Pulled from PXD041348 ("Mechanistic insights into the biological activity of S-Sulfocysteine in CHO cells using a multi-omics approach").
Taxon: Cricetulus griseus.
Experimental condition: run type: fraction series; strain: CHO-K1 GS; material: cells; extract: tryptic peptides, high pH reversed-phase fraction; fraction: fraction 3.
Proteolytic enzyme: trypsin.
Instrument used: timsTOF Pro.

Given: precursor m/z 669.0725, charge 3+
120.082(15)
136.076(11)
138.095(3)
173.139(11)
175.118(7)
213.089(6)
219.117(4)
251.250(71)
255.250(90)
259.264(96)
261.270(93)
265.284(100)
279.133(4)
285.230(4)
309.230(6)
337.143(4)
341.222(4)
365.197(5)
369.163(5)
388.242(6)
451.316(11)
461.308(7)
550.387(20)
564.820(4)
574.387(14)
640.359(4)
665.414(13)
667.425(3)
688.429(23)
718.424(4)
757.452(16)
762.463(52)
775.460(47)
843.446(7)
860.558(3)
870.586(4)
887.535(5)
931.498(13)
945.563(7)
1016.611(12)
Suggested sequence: [TMTpro]-VGLNSLGAQVPDVK[TMTpro], very strong
PTMs: a TMTpro tag on the N-terminus and a TMTpro tag on K14 | Formula: C77[13C]14H155N19[15N]4O26 | Monoisotopic mass: 2004.1865 Da | Precursor mass error: +4.6 ppm | Intensity explained: 27% | Bond coverage: 10 of 13 | Peptide ends: one end was not made by the enzyme
Fragment annotation:
120.082(15) [unknown]
136.076(11) [unknown]
138.095(3) [unknown]
173.139(11) [unknown]
175.118(7) [unknown]
213.089(6) [unknown]
219.117(4) [unknown]
251.250(71) [unknown]
255.250(90) [unknown]
259.264(96) [unknown]
261.270(93) [unknown]
265.284(100) [unknown]
279.133(4) [unknown]
285.230(4) [unknown]
309.230(6) [unknown]
337.143(4) [unknown]
341.222(4) [unknown]
365.197(5) [unknown]
369.163(5) [unknown]
388.242(6) [unknown]
451.316(11) [y1]
461.308(7) [b2]
550.387(20) [y2]
564.820(4) [unknown]
574.387(14) [b3]
640.359(4) [unknown]
665.414(13) [y3]
667.425(3) [unknown]
688.429(23) [b4]
718.424(4) [unknown]
757.452(16) [b5-H2O]
762.463(52) [y4]
775.460(47) [b5]
843.446(7) [unknown]
860.558(3) [unknown]
870.586(4) [unknown]
887.535(5) [unknown]
931.498(13) [unknown]
945.563(7) [b7]
1016.611(12) [b8]